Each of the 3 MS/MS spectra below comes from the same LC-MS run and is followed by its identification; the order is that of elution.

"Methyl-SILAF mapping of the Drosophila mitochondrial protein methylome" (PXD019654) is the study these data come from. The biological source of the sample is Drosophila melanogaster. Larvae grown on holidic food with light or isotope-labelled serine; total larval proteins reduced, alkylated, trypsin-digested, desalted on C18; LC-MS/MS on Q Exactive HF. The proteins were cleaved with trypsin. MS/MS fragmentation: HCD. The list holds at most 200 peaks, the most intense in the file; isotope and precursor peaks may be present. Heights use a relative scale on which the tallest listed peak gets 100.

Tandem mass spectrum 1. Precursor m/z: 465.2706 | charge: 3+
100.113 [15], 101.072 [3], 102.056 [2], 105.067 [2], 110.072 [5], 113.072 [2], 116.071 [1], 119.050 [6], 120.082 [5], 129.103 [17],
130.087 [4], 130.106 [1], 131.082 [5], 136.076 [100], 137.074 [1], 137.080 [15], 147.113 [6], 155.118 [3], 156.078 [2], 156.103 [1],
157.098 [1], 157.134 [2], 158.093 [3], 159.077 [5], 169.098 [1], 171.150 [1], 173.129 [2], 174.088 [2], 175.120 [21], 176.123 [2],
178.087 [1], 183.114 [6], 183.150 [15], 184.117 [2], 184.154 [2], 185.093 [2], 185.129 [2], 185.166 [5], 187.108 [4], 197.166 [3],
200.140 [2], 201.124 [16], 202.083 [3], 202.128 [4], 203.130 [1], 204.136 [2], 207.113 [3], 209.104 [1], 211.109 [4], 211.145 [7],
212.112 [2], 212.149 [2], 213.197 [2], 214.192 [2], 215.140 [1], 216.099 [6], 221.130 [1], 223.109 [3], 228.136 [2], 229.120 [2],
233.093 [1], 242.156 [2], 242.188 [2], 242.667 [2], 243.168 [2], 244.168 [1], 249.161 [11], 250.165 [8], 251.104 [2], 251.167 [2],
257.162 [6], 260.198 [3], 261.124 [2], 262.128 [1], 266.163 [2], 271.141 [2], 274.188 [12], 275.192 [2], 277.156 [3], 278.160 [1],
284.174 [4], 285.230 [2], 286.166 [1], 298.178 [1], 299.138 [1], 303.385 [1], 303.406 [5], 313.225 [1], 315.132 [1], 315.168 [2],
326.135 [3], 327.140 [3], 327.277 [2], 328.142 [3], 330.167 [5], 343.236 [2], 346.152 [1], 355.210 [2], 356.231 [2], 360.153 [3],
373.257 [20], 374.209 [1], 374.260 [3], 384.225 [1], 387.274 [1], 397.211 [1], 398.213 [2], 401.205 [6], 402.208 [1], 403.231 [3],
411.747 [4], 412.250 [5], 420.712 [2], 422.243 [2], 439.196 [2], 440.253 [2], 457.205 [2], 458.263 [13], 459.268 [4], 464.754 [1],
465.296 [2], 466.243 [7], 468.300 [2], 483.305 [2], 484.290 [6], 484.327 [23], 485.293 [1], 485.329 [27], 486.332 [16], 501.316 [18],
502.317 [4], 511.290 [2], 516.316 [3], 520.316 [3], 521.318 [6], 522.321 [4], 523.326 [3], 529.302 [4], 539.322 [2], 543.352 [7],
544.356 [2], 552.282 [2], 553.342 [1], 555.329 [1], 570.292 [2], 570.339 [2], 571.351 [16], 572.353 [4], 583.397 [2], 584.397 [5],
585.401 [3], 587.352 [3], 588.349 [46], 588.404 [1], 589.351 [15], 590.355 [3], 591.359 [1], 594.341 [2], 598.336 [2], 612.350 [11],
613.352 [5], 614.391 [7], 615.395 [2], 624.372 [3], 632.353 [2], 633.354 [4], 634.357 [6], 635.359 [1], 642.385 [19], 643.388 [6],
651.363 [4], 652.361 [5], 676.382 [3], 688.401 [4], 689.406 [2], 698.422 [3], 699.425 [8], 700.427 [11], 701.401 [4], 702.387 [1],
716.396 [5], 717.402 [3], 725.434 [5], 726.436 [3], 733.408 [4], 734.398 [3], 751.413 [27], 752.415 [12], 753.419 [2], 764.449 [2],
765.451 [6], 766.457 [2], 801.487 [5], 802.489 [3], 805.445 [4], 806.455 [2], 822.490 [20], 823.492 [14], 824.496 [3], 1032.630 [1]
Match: KITDIAYSQVVR isolated at M+1 (prob. 0.99)
Monoisotopic mass: 1391.7773 Da
Fragment ions:
136.076	imm Y
588.349	y5
751.413	y6
175.120	y1
373.257	y3
642.385	b6
501.316	y4
571.351	b5
201.124	internal DI-28
589.351	y5+i
137.080	imm Y+i
458.263	b4
752.415	y6+i
274.188	y2
614.391	a6
543.352	a5
643.388	b6+i
216.099	internal SQ
401.205	internal TDIA
484.290	y4-17
257.162	y2-17
330.167	internal ITD
572.353	b5+i
502.317	y4+i
805.445	b7
202.128	internal DI-28+i
459.268	b4+i
733.408	y6-18
590.355	y5+2i
374.260	y3+i
223.109	internal YS-28
101.072	imm Q
158.093	y1-17
403.231	b7^2
624.372	b6-18
229.120	internal DI
315.168	internal SQV
570.339	y5-18
157.134	internal IA-28
214.192	a2
440.253	b4-18
228.136	internal QV
806.455	b7+i
242.188	b2
343.236	b3
753.419	y6+2i
251.104	internal YS
275.192	y2+i
483.305	y4-18
615.395	a6+i
544.356	a5+i
185.129	internal IA
356.231	y3-17
200.140	internal QV-28
176.123	y1+i
215.140	internal IT
591.359	y5+3i
233.093	internal YS-18
203.130	internal DI-28+2i
485.293	y4-17+i
553.342	b5-18
402.208	internal TDIA+i
286.166	y5-17^2

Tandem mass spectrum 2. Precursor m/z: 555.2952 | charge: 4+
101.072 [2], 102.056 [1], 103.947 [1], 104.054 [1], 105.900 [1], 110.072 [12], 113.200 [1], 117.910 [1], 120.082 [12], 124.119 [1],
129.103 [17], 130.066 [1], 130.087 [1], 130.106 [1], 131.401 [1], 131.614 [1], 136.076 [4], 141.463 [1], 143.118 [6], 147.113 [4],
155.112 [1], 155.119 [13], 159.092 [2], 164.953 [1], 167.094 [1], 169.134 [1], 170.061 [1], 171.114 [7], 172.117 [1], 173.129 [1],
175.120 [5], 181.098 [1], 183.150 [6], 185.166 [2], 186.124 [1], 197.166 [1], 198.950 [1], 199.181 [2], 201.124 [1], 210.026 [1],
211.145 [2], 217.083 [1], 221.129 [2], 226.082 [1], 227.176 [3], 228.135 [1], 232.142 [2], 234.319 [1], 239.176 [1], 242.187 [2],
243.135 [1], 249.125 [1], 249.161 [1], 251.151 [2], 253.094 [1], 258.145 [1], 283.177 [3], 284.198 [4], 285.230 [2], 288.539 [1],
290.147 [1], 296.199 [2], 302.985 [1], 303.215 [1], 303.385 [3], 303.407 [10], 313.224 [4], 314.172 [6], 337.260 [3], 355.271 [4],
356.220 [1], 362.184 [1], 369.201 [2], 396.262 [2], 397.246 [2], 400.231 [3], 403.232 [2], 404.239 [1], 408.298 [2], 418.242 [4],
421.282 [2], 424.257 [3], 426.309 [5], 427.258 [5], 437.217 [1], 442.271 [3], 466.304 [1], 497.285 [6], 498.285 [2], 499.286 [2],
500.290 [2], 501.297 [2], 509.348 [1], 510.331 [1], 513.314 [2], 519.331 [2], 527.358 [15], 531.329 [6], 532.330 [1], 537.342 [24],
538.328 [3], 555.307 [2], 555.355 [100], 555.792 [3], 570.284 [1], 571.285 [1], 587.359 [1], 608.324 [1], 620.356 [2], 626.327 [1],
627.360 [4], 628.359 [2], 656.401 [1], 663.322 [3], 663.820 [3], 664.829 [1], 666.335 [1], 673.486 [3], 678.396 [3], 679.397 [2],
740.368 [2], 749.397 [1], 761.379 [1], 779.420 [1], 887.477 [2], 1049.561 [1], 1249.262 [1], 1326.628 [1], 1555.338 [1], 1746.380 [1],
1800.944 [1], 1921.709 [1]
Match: VRVSANPYHDEGLTFIDRK isolated at M+1 (prob. 0.99)
Monoisotopic mass: 2216.1338 Da
Fragment ions:
129.103	y1-18
120.082	imm F
110.072	imm H
531.329	y4
136.076	imm Y
418.242	y3
627.360	b6
147.113	y1
663.820	b12^2+i
663.322	b12^2
678.396	y5
400.231	y3-18
887.477	b8
679.397	y5+i
628.359	b6+i
513.314	b5
761.379	b14-18^2
532.330	y4+i
102.056	imm E
130.106	y1-18+i
130.087	y1-17
258.145	internal VSA
303.215	y2
570.284	b10^2

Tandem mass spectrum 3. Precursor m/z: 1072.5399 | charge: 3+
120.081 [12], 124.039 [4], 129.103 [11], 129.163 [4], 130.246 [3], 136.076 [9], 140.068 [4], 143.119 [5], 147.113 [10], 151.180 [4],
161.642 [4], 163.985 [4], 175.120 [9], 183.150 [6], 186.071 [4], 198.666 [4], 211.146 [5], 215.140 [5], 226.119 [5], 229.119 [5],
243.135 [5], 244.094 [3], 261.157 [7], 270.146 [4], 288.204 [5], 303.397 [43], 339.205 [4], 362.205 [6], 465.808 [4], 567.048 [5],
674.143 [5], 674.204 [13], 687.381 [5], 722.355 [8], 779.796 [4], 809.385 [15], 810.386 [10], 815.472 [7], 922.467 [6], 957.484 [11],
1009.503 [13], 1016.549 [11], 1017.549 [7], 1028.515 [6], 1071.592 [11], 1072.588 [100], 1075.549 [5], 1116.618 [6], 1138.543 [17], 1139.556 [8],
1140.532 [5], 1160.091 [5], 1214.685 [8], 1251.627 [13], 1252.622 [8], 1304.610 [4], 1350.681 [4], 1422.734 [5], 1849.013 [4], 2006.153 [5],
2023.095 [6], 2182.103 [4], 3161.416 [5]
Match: QREGLEMIASENFTSVAVLESLSSC(+57.02)LTNK isolated at M+2 (prob. 0.85)
Monoisotopic mass: 3212.5693 Da
Fragment ions:
1138.543	y10
809.385	y7
1009.503	y9
1251.627	y11
120.081	imm F
957.484	b8
129.103	y1-18
810.386	y7+i
147.113	y1
1252.622	y11+i
1139.556	y10+i
722.355	y6
261.157	y2
1028.515	b9
922.467	y8
362.205	y3